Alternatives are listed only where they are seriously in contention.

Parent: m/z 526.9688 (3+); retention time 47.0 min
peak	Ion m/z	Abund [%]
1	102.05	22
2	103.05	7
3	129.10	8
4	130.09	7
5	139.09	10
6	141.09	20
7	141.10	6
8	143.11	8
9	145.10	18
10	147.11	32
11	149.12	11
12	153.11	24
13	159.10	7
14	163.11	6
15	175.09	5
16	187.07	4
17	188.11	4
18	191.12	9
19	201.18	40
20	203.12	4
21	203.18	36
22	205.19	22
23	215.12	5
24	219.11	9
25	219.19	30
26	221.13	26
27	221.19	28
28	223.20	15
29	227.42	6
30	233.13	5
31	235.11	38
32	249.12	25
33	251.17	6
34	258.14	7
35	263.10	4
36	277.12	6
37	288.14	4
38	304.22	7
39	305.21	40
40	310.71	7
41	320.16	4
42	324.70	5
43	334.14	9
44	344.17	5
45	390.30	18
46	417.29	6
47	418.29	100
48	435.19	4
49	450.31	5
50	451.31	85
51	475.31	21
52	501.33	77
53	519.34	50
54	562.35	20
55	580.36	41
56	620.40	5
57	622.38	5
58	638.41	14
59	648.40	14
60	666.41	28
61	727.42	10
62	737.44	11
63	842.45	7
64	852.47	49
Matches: {"(+304.21)-ITFADFEK(+304.21)": "99%"}
Mods: an iTRAQ 8-plex tag on the N-terminus and an iTRAQ 8-plex tag on K8
Molecular formula: C60[13C]14H115N15[15N]2O20
Monoisotopic mass: 1577.8915 Da
Error: -4.4 ppm
Intensity explained: 57%
Bonds covered: 7 of 7
Protein's organism: Capra hircus
Measured neutral mass: 1577.885 Da
Stretches of unproven order: none
Peak labels: y1 (451.31); y2 (580.36); y3 (727.42); y4 (842.45); b1 (418.29); b2 (519.34); b3 (666.41); b4 (737.44); b5 (852.47); y2-H2O (562.35); b2-H2O (501.33); b3-H2O (648.40); a1 (390.30); a3 (638.41); FA-CO internal (191.12); FA internal (219.11); TF-CO internal (221.13); TF internal (249.12); TFA internal (320.16); TFAD internal (435.19); imm(E) (102.05); intact tag (305.21)

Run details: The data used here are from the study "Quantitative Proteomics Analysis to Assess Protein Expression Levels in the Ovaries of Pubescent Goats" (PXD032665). The sample analysed here came from Capra hircus. The sample: strain: Anhui white goat; material: ovary; itraq mix: prepubertal and pubertal ovaries. The digesting enzyme was trypsin. Source instrument: Q Exactive HF.